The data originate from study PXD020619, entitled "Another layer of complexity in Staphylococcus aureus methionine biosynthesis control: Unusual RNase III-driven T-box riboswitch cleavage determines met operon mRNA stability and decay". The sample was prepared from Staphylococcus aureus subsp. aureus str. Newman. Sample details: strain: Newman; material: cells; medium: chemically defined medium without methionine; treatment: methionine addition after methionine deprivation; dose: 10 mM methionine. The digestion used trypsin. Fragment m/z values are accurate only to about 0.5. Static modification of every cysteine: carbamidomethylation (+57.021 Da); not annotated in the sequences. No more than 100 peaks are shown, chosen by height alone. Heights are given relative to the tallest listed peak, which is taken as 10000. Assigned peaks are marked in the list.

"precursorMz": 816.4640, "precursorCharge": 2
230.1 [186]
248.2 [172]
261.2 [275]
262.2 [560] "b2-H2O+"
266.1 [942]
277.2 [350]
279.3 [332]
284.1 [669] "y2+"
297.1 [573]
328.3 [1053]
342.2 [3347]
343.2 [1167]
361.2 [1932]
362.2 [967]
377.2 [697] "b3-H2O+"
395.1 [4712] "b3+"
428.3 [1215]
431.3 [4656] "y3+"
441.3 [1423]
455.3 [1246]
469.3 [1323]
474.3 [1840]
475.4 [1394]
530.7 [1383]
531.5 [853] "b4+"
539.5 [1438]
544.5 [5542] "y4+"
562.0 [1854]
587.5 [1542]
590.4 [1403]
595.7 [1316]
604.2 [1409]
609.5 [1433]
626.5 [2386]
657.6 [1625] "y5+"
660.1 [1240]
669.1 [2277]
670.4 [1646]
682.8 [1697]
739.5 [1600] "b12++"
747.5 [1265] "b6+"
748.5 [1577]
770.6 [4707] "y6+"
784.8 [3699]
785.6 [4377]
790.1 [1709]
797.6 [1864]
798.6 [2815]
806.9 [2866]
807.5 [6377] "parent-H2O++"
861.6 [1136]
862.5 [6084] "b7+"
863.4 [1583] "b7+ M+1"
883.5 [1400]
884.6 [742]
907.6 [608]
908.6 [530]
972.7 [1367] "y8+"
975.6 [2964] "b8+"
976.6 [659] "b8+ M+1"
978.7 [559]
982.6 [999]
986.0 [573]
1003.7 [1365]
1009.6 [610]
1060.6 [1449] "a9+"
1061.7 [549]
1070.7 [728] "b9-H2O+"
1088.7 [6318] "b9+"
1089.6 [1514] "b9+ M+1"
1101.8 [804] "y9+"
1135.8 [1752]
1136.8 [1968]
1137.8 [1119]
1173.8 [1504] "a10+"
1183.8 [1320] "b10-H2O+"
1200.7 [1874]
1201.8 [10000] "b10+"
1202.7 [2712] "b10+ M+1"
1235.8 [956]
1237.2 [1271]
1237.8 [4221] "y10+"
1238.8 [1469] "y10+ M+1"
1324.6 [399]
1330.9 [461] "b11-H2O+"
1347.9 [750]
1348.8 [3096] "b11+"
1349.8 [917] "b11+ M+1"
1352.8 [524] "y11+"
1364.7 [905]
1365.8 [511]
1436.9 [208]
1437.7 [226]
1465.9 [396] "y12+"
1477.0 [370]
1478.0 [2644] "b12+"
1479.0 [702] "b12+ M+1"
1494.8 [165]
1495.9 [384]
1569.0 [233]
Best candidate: R(+10)LDK(+8)ESDIIIFEK(+8)
Certainty: confident, 99%
Runners-up: nothing close
Modifications: a heavy SILAC label on R1, a heavy SILAC label on K4 and a heavy SILAC label on K13; Molecular formula: C54[13C]18H120N10[15N]8O23; Monoisotopic mass: 1630.9140 Da; Precursor mass error: -0.4 ppm; Bond coverage: 12 of 12; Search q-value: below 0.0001; Taxon: Staphylococcus aureus; Measured neutral mass: 1630.913 Da; Residues the ladder does not order: none